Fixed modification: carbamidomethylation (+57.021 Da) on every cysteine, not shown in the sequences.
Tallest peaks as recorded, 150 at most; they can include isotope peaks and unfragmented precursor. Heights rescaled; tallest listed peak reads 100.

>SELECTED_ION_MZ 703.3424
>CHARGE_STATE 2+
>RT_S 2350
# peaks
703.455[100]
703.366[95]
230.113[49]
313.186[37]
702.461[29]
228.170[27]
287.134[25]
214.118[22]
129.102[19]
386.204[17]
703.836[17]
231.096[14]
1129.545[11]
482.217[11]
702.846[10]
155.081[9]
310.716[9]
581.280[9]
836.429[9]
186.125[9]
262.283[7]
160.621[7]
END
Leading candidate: TEVSTVSSTQVGPN - 90%
Mods: none
Elemental formula: C57H96N16O25
Calculated monoisotopic mass: 1404.6733 Da
Precursor error: -2.1 ppm
Backbone bonds with an ion: 4 of 13
Protein: Short-wave-sensitive opsin 1 (OPN1SW, P03999)
Matched peaks:
  230.113 y2
  287.134 y3
  386.204 y4
  231.096 b2

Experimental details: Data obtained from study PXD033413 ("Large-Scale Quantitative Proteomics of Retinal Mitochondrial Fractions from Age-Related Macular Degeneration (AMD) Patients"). Species of origin: Homo sapiens. Sample details: material: retinal pigment epithelium, organelle-enriched fraction; clinical group: no AMD (Minnesota Grading System stage 1). Protease used: trypsin. What were the spectra measured on? Orbitrap Fusion Lumos.